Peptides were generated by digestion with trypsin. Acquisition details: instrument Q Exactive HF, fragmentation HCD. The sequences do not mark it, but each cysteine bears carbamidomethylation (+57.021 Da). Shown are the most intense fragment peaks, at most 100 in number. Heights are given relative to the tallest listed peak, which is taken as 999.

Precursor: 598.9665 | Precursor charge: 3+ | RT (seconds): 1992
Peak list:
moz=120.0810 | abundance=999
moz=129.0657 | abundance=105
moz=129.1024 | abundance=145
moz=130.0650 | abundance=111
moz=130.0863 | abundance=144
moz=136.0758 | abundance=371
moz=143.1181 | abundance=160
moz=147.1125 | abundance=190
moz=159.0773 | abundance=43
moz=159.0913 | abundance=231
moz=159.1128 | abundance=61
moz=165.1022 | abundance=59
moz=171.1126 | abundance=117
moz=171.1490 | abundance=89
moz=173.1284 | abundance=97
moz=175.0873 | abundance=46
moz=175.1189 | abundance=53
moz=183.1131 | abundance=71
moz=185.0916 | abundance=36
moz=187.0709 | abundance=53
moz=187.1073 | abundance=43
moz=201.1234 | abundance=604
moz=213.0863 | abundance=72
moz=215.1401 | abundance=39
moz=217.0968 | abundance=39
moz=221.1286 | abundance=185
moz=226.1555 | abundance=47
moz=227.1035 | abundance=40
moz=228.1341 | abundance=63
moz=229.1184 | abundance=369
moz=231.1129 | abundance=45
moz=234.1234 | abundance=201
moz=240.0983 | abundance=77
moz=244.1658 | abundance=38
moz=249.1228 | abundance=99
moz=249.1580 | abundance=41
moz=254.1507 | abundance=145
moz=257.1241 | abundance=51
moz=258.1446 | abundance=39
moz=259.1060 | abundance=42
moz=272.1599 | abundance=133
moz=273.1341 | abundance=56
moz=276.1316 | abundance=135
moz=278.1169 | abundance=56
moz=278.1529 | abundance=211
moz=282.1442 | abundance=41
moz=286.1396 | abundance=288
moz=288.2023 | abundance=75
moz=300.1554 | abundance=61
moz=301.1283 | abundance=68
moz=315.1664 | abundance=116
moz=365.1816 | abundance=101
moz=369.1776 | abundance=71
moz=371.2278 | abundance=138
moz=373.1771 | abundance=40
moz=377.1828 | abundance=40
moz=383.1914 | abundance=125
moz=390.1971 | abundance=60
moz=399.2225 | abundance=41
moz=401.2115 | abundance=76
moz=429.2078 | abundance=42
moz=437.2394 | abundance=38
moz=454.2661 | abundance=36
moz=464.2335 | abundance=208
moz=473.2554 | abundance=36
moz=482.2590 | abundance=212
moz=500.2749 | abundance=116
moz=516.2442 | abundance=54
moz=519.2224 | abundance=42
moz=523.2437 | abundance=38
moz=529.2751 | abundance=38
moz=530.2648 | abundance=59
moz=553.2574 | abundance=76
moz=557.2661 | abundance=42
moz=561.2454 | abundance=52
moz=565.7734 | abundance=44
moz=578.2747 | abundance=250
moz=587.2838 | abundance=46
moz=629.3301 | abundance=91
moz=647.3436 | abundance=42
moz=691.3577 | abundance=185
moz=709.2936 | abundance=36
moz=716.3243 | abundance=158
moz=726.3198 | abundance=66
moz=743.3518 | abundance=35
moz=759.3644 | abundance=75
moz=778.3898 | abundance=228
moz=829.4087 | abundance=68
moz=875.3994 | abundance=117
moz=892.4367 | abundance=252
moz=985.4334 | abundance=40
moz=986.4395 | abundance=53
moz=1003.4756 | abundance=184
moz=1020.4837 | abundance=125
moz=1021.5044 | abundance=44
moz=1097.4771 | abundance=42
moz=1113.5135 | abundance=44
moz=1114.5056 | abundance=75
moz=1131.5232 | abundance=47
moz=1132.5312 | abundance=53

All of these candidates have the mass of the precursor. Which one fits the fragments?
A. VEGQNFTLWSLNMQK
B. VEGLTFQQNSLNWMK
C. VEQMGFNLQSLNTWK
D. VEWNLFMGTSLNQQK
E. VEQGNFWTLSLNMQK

It's B: VEGLTFQQNSLNWMK. How many b and y ions does each candidate match? 4 for A, 13 for B, 2 for C, 2 for D and 3 for E.

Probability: 0.99
Fragment assignments: 147.1125: y1; 278.1529: y2; 464.2335: y3; 578.2747: y4; 691.3577: y5; 778.3898: y6; 892.4367: y7; 1020.4837: y8; 229.1184: b2; 286.1396: b3; 399.2225: b4; 500.2749: b5; 647.3436: b6; 129.1024: y1-H2O; 130.0863: y1-NH3; 561.2454: y4-NH3; 875.3994: y7-NH3; 1003.4756: y8-NH3; 1131.5232: y9-NH3; 565.7734: y9-H2O++; 482.2590: b5-H2O; 629.3301: b6-H2O; 201.1234: a2; 258.1446: a3; 371.2278: a4; 143.1181: internal GL-CO; 159.0773: internal EG-CO; 171.1126: internal GL; 187.0709: internal EG; 215.1401: internal LT; 221.1286: internal TF-CO; 228.1341: internal LN; 231.1129: internal TF-H2O; 249.1228: internal TF; 254.1507: internal GLT-H2O; 257.1241: internal QQ; 272.1599: internal GLT; 273.1341: internal NW-CO; 276.1316: internal FQ; 282.1442: internal EGL-H2O; 300.1554: internal EGL; 301.1283: internal NW; 315.1664: internal NSL; 377.1828: internal TFQ; 429.2078: internal NSLN; 120.0810: imm. F; 159.0913: imm. W; 1132.5312: y9-NH3 iso1